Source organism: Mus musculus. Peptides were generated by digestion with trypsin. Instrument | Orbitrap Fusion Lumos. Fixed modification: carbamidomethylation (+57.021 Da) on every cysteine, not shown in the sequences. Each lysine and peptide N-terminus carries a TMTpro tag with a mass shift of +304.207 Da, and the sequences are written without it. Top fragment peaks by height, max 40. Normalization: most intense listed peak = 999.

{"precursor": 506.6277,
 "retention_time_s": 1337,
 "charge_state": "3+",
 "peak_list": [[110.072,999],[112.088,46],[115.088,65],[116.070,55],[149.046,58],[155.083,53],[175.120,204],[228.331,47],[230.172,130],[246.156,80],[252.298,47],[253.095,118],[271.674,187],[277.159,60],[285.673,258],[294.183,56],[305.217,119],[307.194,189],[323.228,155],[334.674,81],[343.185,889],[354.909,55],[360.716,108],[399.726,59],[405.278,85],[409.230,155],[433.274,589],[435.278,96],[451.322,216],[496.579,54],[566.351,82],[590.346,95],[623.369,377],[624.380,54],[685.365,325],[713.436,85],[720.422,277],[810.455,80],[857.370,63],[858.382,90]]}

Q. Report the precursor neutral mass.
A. 1516.861 Da; that is (m/z − 1.00728) times 3.

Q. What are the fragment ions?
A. y1 at 451.322, y2 at 566.351, y3 at 623.369, y4 at 720.422, y4++ at 360.716, b1 at 433.274, b2++ at 285.673, b3 at 685.365, b3++ at 343.185, b4++ at 399.726, b2-NH3++ at 277.159, b3-NH3++ at 334.674, a1 at 405.278, int(PG) at 155.083, int(HD) at 253.095, H immonium at 110.072, tag ion at 305.217

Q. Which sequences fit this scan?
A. QHDLPGDK (confidence 0.99)